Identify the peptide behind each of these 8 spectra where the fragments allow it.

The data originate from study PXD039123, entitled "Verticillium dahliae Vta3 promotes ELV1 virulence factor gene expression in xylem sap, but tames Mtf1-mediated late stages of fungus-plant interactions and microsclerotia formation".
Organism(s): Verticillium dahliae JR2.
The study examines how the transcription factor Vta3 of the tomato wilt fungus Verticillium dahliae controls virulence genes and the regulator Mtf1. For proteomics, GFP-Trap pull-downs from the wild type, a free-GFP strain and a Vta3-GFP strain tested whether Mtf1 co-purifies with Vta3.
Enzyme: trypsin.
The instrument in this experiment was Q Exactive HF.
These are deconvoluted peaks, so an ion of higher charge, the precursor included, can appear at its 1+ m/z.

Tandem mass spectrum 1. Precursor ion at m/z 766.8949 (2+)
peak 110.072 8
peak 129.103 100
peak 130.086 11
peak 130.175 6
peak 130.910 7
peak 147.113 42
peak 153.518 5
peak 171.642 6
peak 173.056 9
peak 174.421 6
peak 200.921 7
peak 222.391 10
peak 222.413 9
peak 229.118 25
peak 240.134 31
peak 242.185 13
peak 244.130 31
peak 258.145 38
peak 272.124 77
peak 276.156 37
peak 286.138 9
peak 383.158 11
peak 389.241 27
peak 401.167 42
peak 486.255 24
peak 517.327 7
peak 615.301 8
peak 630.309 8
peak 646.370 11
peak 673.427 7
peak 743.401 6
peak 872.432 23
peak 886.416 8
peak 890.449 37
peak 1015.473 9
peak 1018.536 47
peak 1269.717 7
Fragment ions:
ion	m/z
y(1) +K	147.113
y(2) +E	276.156
y(3) +L	389.241
y(5) +EK	646.370
y(7) +ED	890.449
y(8) +K	1018.536
b(2) +DG	173.056
b(3) +V	272.124
b(4) +E	401.167
b(8)	886.416
y(1)-H2O	129.103
y(1)-NH3	130.086
y(2)-H2O	258.145
y(6)-H2O	743.401
y(7)-H2O	872.432
b(4)-H2O	383.158
a(3)	244.130
VE internal	229.118
LK internal	242.185
GVE internal	286.138
LKED internal	486.255
Proposed peptides:
- DGVELKEDEKLEK at M+1	secure

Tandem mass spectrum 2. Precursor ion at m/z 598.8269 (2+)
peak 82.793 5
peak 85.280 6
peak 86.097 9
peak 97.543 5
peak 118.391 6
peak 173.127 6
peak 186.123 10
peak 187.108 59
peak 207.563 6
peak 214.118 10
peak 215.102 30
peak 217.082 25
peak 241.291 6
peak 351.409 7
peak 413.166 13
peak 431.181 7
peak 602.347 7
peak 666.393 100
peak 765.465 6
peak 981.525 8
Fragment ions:
ion	m/z
y(6)	666.393
y(7) +V	765.465
y(9) +SE	981.525
b(2) +DV	215.102
b(4) +SE	431.181
b(4)-H2O	413.166
a(2)	187.108
SE internal	217.082
imm. L/I	86.097
Proposed peptides:
- DVSEVPPLSPR at M+1	uncertain

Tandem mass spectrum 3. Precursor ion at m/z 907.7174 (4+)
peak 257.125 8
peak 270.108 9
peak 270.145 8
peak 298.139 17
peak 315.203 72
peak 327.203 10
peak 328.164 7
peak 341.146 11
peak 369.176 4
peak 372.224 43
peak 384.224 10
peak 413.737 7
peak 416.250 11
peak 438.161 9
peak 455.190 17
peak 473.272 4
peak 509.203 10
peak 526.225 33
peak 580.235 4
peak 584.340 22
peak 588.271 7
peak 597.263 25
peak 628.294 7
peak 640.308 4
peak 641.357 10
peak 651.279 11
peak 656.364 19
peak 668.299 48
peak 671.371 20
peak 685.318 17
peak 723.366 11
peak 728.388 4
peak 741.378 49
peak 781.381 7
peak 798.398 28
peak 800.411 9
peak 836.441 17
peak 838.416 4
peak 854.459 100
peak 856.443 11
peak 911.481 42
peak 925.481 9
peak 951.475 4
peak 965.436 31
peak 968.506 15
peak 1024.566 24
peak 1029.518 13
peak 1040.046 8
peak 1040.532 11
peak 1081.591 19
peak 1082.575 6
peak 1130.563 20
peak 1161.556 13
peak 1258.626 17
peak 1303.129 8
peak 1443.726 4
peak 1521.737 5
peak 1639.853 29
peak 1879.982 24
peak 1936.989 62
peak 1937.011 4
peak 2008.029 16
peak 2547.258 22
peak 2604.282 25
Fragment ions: no ion series assigned
Proposed peptides: no reliable match

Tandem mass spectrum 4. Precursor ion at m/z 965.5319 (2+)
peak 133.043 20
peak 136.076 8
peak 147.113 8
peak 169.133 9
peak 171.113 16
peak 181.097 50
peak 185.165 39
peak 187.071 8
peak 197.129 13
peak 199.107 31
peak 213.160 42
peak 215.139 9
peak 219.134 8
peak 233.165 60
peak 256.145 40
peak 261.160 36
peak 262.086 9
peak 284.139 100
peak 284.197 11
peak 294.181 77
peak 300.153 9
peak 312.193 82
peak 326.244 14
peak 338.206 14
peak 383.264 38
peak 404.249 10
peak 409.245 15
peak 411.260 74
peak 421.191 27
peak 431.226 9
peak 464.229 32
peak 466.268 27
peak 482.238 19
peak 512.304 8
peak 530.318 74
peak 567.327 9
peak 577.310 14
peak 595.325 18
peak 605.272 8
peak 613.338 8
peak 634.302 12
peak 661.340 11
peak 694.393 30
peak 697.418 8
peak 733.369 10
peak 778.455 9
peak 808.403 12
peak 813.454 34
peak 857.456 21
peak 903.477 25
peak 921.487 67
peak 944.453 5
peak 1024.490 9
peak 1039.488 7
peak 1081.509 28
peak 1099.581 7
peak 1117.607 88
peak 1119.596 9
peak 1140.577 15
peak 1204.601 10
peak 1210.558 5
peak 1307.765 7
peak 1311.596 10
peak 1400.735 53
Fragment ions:
ion	m/z
y(2) +VT	219.134
y(5) +PTL	530.318
y(7) +PW	813.454
y(12)	1307.765
b(2) +FI	261.160
b(3) +C[Carbamidomethyl]	421.191
b(7)	808.403
b(8) +L	921.487
b(10) +PV	1117.607
b(12) +PW	1400.735
y(5)-H2O	512.304
b(5)-H2O	605.272
b(8)-H2O	903.477
a(2)	233.165
PVP internal	294.181
PTL internal	312.193
PTLV internal	411.260
PWPT internal	482.238
PVPWP internal	577.310
PWPTL internal	595.325
PWPTLV internal	694.393
imm. C(cam)	133.043
Proposed peptides:
- FIC[Carbamidomethyl]TTGKLPVPWPTLVT	secure

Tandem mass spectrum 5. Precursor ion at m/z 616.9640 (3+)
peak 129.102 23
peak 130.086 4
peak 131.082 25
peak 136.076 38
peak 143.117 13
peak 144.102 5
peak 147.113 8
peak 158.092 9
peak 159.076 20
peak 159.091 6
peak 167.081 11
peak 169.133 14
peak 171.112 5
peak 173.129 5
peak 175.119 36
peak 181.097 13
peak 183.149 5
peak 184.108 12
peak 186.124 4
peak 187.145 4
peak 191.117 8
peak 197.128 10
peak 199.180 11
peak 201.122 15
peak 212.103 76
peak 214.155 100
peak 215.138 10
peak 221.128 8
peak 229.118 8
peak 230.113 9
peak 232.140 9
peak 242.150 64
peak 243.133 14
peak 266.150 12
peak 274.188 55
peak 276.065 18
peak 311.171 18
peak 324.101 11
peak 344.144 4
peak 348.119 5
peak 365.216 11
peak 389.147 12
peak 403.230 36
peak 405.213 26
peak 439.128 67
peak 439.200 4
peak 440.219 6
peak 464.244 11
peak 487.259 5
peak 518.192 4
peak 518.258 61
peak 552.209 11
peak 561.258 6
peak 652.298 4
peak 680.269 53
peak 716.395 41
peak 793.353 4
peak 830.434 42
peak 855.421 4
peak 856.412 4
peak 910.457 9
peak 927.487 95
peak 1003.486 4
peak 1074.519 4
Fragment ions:
ion	m/z
y(1) +R	175.119
y(2) +V	274.188
y(3) +E	403.230
y(4) +D	518.258
y(6) +VV	716.395
y(7) +N	830.434
y(8) +P	927.487
y(8)(2+)	464.244
b(2) +[Carbamidomethyl]-AI	242.150
b(3) +Y	405.213
b(5) +C[Carbamidomethyl]D	680.269
b(6) +L	793.353
y(1)-NH3	158.092
y(8)-NH3	910.457
a(2)	214.155
PN-CO internal	184.108
DL-CO internal	201.122
PN internal	212.103
LE-CO internal	215.138
DL internal	229.118
LE internal	243.133
C[Carbamidomethyl]D internal	276.065
PNV internal	311.171
YC[Carbamidomethyl] internal	324.101
VDE internal	344.144
C[Carbamidomethyl]DL internal	389.147
YC[Carbamidomethyl]D internal	439.128
C[Carbamidomethyl]DLE internal	518.192
IYC[Carbamidomethyl]D internal	552.209
imm. Y	136.076
Proposed peptides:
- [Carbamidomethyl]-AIYC[Carbamidomethyl]DLEPNVVDEVR	favoured

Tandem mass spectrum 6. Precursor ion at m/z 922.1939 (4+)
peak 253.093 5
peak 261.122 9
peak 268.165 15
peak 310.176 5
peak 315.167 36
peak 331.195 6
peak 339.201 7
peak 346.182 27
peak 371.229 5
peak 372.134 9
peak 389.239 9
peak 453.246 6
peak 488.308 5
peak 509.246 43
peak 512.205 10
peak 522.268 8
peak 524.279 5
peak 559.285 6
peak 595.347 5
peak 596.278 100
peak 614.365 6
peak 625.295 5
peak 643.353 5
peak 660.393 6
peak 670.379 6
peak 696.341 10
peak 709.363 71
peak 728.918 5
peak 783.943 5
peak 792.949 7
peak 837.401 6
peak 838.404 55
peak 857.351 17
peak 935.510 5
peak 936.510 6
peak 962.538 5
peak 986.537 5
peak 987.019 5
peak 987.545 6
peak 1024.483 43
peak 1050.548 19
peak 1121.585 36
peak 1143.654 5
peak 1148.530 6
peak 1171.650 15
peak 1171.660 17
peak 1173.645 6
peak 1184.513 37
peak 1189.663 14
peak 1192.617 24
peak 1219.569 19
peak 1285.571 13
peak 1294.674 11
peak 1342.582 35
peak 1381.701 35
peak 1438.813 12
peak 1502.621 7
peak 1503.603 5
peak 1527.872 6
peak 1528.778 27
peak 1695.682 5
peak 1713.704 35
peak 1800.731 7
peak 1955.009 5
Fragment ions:
ion	m/z
y(3) +NGR	346.182
y(4) +Y	509.246
y(5) +S	596.278
y(6) +L	709.363
y(7) +E	838.404
y(8) +W	1024.483
y(9) +C[Carbamidomethyl]	1184.513
y(10) +T	1285.571
y(11) +G	1342.582
y(12) +C[Carbamidomethyl]	1502.621
y(14) +PN	1713.704
y(14)(2+)	857.351
y(15) +S	1800.731
b(11)	1189.663
b(11)(2+)	595.347
b(14)(2+) +PAV	728.918
b(15) +A	1527.872
b(16)(2+) +G	792.949
b(19)(2+) +WNS	986.537
y(14)-H2O	1695.682
b(3)-NH3	339.201
b(5)-NH3	614.365
b(11)-H2O	1171.660
b(13)-H2O(2+)	670.379
b(14)-H2O	1438.813
b(16)-H2O(2+)	783.943
b(19)-NH3	1955.009
PY internal	261.122
PAV internal	268.165
PNC[Carbamidomethyl] internal	372.134
PYIGGA internal	559.285
Proposed peptides:
- QVKKFPYIGGAPAVAGWNSPNC[Carbamidomethyl]GTC[Carbamidomethyl]WELSYNGR at M+1	secure

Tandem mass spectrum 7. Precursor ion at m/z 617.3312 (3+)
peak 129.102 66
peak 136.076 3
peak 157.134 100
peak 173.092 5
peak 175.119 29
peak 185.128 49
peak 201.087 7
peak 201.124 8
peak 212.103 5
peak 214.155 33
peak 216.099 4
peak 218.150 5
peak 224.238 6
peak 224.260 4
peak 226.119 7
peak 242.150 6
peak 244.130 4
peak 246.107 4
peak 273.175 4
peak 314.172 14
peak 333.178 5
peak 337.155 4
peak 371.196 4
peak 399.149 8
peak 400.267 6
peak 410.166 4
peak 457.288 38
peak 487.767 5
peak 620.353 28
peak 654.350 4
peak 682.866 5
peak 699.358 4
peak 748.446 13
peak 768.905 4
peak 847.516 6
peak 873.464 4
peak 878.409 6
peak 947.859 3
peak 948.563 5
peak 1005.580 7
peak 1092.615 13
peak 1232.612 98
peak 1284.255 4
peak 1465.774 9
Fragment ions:
ion	m/z
y(1) +R	175.119
y(3) +PK[Carbamidomethyl]	457.288
y(4) +Y	620.353
y(5) +K	748.446
y(6) +V	847.516
y(7) +T	948.563
y(8) +G	1005.580
y(9) +S	1092.615
y(11)(2+) +SQ	654.350
y(12)(2+) +G	682.866
y(13) +T	1465.774
y(14)(2+) +A	768.905
b(2) +AL	185.128
b(3) +E	314.172
a(2)	157.134
AT internal	173.092
EA internal	201.087
TV internal	201.124
SQ internal	216.099
TGS internal	246.107
imm. Y	136.076
Proposed peptides:
- ALEATGSQSGTVKYPK[Carbamidomethyl]R	favoured

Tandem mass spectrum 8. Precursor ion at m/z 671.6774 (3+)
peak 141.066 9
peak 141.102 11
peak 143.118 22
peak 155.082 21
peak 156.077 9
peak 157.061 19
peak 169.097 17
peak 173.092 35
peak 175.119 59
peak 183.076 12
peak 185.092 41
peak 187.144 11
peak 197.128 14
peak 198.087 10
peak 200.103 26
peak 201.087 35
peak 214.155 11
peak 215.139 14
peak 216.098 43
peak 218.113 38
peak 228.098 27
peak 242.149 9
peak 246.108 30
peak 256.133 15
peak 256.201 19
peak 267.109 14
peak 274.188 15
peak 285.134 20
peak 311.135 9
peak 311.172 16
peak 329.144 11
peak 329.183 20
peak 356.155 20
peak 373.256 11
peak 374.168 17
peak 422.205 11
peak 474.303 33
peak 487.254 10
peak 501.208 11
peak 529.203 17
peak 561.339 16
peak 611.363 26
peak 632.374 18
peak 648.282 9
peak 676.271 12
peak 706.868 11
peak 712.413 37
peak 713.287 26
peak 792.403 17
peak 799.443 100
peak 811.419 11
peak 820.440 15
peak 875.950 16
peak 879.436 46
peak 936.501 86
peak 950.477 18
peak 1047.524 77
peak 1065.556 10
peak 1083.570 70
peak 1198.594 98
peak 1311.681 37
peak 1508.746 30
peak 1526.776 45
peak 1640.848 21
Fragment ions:
ion	m/z
y(1) +R	175.119
y(2) +V	274.188
y(3) +V	373.256
y(4) +T	474.303
y(5) +H	611.363
y(6) +T	712.413
y(7) +S	799.443
y(8) +H	936.501
y(9) +F	1083.570
y(10) +D	1198.594
y(11) +I	1311.681
y(12)(2+) +T	706.868
y(13) +N	1526.776
y(14)(2+) +L	820.440
b(2) +[Carbamidomethyl]-TS	246.108
b(3) +Q	374.168
b(4) +L	487.254
y(9)-H2O	1065.556
y(13)-H2O	1508.746
y(14)-H2O(2+)	811.419
y(15)-NH3(2+)	875.950
b(2)-H2O	228.098
b(3)-H2O	356.155
a(2)	218.113
TI-CO internal	187.144
TI-H2O internal	197.128
SQ-H2O internal	198.087
QL-CO internal	214.155
TI internal	215.139
SQ internal	216.098
QL internal	242.149
FH internal	285.134
SQL-H2O internal	311.172
SQL internal	329.183
Proposed peptides:
- [Carbamidomethyl]-TSQLNTIDFHSTHTVVR	favoured